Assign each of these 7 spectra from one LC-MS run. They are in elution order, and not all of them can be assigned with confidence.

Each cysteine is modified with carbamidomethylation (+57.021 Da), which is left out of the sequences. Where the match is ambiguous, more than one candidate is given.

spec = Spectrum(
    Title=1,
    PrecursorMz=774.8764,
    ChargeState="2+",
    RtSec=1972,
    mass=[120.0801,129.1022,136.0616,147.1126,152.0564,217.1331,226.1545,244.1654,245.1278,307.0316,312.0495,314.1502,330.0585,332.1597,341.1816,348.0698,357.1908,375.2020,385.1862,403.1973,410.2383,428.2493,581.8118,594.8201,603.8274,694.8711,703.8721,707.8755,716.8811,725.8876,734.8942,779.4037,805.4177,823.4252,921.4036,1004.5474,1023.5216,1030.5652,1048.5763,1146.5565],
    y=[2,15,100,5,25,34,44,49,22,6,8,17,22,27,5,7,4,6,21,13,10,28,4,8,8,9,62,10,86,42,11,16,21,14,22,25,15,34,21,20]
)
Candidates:
- PFSAPKPQTS(ph)PSPK [85%]
- PFSAPKPQT(ph)SPSPK [10%]
Protein: Adenylyl cyclase-associated protein 1 (CAP1, Q01518)
Peak annotations under the best match: 120.0801 imm F | 129.1022 y1-H2O | 147.1126 y1 | 217.1331 a2 | 226.1545 y2-H2O | 244.1654 y2 | 245.1278 b2 | 314.1502 b3-H2O | 332.1597 b3 | 375.2020 a4 | 385.1862 b4-H2O | 403.1973 b4 | 410.2383 y4-H2O | 428.2493 y4 | 603.8274 y12-H3PO4++ | 725.8876 prec-H3PO4++ | 823.4252 y8-H3PO4 | 921.4036 y8 | 1023.5216 b10-H3PO4 | 1048.5763 y10-H3PO4 | 1146.5565 y10

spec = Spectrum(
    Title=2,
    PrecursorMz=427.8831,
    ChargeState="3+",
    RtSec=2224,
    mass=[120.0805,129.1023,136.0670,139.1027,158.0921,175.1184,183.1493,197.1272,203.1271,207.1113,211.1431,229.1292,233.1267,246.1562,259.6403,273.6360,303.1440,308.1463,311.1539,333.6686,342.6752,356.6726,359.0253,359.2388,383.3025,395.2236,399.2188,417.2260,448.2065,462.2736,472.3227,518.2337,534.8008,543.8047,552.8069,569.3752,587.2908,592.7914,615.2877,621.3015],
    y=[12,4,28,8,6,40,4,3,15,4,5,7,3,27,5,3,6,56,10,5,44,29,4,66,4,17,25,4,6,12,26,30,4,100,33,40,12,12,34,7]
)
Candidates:
- PYRES(ph)PLLAR [99%]
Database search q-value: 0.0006 | Protein: BTB/POZ domain-containing protein KCTD3 (KCTD3, Q9Y597)
Peak annotations: 158.0921 y1-NH3 | 175.1184 y1 | 183.1493 PL-CO internal | 211.1431 PL internal | 229.1292 y2-NH3 | 233.1267 a2 | 246.1562 y2 | 273.6360 b4++ | 308.1463 b5-H3PO4++ | 356.6726 b6-H3PO4++ | 359.2388 y3 | 395.2236 prec-H3PO4+++ | 417.2260 b3 | 462.2736 y8-H3PO4++ | 472.3227 y4 | 543.8047 y9-H3PO4++ | 569.3752 y5 | 592.7914 y9++ | 615.2877 b5-H3PO4

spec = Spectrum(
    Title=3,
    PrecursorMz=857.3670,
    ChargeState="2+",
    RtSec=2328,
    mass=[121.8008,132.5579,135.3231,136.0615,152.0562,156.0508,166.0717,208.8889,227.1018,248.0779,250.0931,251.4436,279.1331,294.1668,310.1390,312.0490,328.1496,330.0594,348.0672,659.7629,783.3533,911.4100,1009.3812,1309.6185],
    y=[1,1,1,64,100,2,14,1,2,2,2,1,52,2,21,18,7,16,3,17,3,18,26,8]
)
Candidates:
- RHS(ph)YAGEQPETVPY [85%]
- anything else [15%]
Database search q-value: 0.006 | Protein: Protein FAM83B (FAM83B, Q5T0W9)
Peak annotations: 279.1331 y2 | 294.1668 b2 | 310.1390 PET-H2O internal | 328.1496 PET internal | 659.7629 b11-H2O++ | 783.3533 b7-H3PO4 | 911.4100 b8-H3PO4 | 1009.3812 b8

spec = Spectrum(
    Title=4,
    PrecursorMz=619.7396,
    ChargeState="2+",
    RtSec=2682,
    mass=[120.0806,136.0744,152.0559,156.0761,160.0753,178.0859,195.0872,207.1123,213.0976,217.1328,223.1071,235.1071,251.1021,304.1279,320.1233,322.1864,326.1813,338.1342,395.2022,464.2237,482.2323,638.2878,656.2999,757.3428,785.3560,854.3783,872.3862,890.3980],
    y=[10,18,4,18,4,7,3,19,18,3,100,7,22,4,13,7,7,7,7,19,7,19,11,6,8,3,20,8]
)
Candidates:
- SYSFSSSS(ph)IGH [75%]
- SYSFSSS(ph)SIGH [15%]
Protein: Desmoplakin (DSP, P15924)
Peak annotations under the best match: 120.0806 imm F | 136.0744 imm Y | 156.0761 y1 | 195.0872 y2-H2O | 207.1123 SF-CO internal | 213.0976 y2 | 223.1071 a2 | 235.1071 SF internal | 251.1021 b2 | 320.1233 b3-H2O | 326.1813 y3 | 338.1342 b3 | 395.2022 y4-H3PO4 | 482.2323 y5-H3PO4 | 656.2999 y7-H3PO4 | 890.3980 y9-H3PO4

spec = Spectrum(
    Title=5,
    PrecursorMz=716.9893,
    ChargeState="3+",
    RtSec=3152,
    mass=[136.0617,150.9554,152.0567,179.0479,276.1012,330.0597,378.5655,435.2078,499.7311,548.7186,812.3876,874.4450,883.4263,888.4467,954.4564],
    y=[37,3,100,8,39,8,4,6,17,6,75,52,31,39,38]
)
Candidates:
- S(ph)ASQDRLEEVAAPRPWPC [65%]
- SAS(ph)QDRLEEVAAPRPWPC [25%]
Protein: Rho GTPase-activating protein 23 (ARHGAP23, Q9P227)
Peak annotations under the best match: 179.0479 y1 | 276.1012 y2 | 435.2078 b8-H3PO4++ | 499.7311 b9-H3PO4++ | 548.7186 b9++ | 812.3876 y6 | 883.4263 y7 | 888.4467 b16-H3PO4++ | 954.4564 y8

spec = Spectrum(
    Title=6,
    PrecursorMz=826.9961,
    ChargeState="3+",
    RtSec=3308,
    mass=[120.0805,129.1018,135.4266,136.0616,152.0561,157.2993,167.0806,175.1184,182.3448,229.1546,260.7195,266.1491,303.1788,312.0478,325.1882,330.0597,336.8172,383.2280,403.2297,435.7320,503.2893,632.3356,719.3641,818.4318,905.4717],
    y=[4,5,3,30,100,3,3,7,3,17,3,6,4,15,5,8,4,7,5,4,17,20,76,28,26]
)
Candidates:
- PS(ph)VFGNDSDDDDETSVSESLQR [70%]
- PSVFGNDS(ph)DDDDETSVSESLQR [15%]
- anything else [15%]
Protein: Nuclear speckle splicing regulatory protein 1 (NSRP1, Q9H0G5)
Peak annotations under the best match: 120.0805 imm F | 167.0806 b2-H3PO4 | 175.1184 y1 | 266.1491 b3-H3PO4 | 303.1788 y2 | 503.2893 y4 | 632.3356 y5 | 719.3641 y6 | 818.4318 y7 | 905.4717 y8

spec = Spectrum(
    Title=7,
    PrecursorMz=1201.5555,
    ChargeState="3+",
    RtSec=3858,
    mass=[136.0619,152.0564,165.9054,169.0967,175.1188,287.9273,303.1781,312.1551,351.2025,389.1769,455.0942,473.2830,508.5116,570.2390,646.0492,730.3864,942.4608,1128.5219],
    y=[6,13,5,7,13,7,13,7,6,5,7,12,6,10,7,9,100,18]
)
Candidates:
- GPS(ph)PLVTM(ox)TPAVPAVTPVDEESSDGEPDQEAVQR at M+1 [20%]
- GPSPLVTM(ox)T(ph)PAVPAVTPVDEESSDGEPDQEAVQR at M+1 [10%]
- GPSPLVTM(ox)TPAVPAVT(ph)PVDEESSDGEPDQEAVQR at M+1 [10%]
- GPSPLVTM(ox)TPAVPAVTPVDEES(ph)SDGEPDQEAVQR at M+1 [5%]
- anything else [55%]
Peak annotations under the best match: 169.0967 PA internal | 175.1188 y1 | 303.1781 y2 | 312.1551 PVD internal | 473.2830 y4 | 570.2390 PVDEE internal | 730.3864 y6 | 942.4608 y8 | 1128.5219 y10

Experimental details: Taxon: Homo sapiens. Experimental condition: material: cancer cell line. For digestion, trypsin was used. MS used: Q Exactive Plus.